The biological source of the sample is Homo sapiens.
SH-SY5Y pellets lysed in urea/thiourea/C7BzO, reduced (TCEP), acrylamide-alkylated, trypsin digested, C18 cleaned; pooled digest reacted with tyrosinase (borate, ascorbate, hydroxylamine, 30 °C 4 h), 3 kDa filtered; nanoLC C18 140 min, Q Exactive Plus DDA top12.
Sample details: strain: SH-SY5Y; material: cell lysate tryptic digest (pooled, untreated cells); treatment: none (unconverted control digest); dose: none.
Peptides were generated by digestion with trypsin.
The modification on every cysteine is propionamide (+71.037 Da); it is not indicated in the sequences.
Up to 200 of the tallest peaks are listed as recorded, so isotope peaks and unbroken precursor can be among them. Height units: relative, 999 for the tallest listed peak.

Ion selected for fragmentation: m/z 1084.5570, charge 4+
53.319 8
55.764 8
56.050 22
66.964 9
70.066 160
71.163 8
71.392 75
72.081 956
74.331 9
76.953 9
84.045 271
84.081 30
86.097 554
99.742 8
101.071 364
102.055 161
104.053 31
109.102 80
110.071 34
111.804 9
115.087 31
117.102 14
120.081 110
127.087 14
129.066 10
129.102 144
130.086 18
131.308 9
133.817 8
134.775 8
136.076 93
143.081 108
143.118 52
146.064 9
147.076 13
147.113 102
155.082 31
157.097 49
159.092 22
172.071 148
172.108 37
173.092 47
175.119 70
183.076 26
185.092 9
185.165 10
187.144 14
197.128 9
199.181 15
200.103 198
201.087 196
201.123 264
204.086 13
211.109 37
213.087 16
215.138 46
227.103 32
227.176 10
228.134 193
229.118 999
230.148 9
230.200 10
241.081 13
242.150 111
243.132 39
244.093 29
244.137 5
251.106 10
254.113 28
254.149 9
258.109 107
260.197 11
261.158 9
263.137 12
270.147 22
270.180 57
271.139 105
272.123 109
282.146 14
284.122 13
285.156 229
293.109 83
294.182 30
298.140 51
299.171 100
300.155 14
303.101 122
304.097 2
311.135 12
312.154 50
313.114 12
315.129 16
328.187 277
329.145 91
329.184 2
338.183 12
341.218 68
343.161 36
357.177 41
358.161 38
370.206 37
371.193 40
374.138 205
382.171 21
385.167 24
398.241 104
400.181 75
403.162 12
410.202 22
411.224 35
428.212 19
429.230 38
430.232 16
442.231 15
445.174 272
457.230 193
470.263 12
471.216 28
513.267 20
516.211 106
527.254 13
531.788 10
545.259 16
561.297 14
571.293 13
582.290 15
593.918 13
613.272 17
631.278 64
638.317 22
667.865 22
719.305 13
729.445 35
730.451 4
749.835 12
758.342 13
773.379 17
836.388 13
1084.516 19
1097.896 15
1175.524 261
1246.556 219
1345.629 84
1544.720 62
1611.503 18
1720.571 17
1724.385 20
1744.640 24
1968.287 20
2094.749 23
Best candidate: VEVECSSLQEAVQAAEAGADLVLLDNFKPEELHPTATVLK, 0.90
Elemental formula: C190H308N48O65S | Mass error: -0.1 ppm | Share of listed intensity explained: 72% | Bonds covered: 12 of 39 | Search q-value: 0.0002 | Protein: Nicotinate-nucleotide pyrophosphorylase [carboxylating] (QPRT, Q15274) | Residues: 198-237 | Neutral mass: 4334.199 Da | Stretches of unproven order: V1-E2, S6-E10, Q13-A14, A15-K28, P29-H33, P34-V38
Explained peaks:
- 147.113: y1 +K
- 260.197: y2 +L
- 729.445: y7
- 667.865: y12^2+
- 229.118: b2 +VE
- 328.187: b3 +V
- 457.230: b4 +E
- 631.278: b5 +C
- 1175.524: b10
- 1246.556: b11 +A
- 1345.629: b12 +V
- 1544.720: b14 +QA
- 129.102: y1-H2O
- 130.086: y1-NH3
- 211.109: b2-H2O
- 613.272: b5-H2O
- 201.123: a2
- 115.087: int(AA-CO)
- 129.066: int(AG)
- 143.081: int(AA)
- 155.082: int(TA-H2O)
- 172.108: int(QA-CO)
- 173.092: int(TA)
- 183.076: int(EA-H2O)
- 199.181: int(LL-CO)
- 200.103: int(QA)
- 201.087: int(EA)
- 215.138: int(EL-CO)
- 227.103: int(PE)
- 227.176: int(LL)
- 228.134: int(VQ)
- 242.150: int(LQ)
- 243.132: int(EL)
- 244.093: int(GAD)
- 254.113: int(AAE-H2O)
- 258.109: int(QE)
- 270.147: int(PTA)
- 271.139: int(QAA)
- 272.123: int(AAE)
- 282.146: int(EAV-H2O)
- 299.171: int(AVQ)
- 300.155: int(EAV)
- 304.097: int(EC)
- 311.135: int(QEA-H2O)
- 315.129: int(AGAD)
- 329.145: int(QEA)
- 329.184: int(SLQ)
- 343.161: int(LDN)
- 357.177: int(GADL)
- 358.161: int(EVE)
- 370.206: int(AVQA)
- 371.193: int(LQE)
- 400.181: int(QAAE)
- 403.162: int(VEC)
- 428.212: int(QEAV)
- 442.231: int(LQEA)
- 470.263: int(PTATV)
- 70.066: imm. P
- 72.081: imm. V
- 84.045: imm. E-H2O
- 84.081: imm. K-NH3
- 86.097: imm. L/I
- 101.071: imm. Q
- 102.055: imm. E
- 110.071: imm. H
- 120.081: imm. F
- 244.137: int(EL) 13C
- 730.451: y7 13C